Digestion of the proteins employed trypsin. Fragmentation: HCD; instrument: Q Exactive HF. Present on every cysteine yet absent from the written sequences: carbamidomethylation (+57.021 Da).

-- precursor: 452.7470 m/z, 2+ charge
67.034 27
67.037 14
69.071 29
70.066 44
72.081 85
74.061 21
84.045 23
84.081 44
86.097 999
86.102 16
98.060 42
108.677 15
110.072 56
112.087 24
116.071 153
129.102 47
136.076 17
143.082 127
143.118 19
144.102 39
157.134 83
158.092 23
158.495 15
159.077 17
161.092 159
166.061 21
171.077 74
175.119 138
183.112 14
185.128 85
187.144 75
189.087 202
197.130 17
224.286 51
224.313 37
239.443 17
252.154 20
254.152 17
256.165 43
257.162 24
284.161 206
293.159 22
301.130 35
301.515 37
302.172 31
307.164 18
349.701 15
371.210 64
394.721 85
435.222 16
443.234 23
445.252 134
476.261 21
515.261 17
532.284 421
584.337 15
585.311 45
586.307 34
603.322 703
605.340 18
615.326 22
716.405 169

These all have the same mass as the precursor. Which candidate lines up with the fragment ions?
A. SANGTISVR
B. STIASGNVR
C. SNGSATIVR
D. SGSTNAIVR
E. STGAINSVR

B, i.e. STIASGNVR.

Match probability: 0.99
Ions assigned:
72.081: V immonium
74.061: T immonium
86.097: L/I immonium
112.087: R-NH3 immonium
157.134: IA-CO internal
158.092: y1-NH3
159.077: AS internal
161.092: a2
171.077: b2-H2O
175.119: y1
185.128: IA internal
189.087: b2
257.162: y2-NH3
284.161: b3-H2O
293.159: y6-H2O++
302.172: b3
349.701: y7-H2O++
445.252: y4
515.261: y5-NH3
532.284: y5
585.311: y6-H2O
603.322: y6
716.405: y7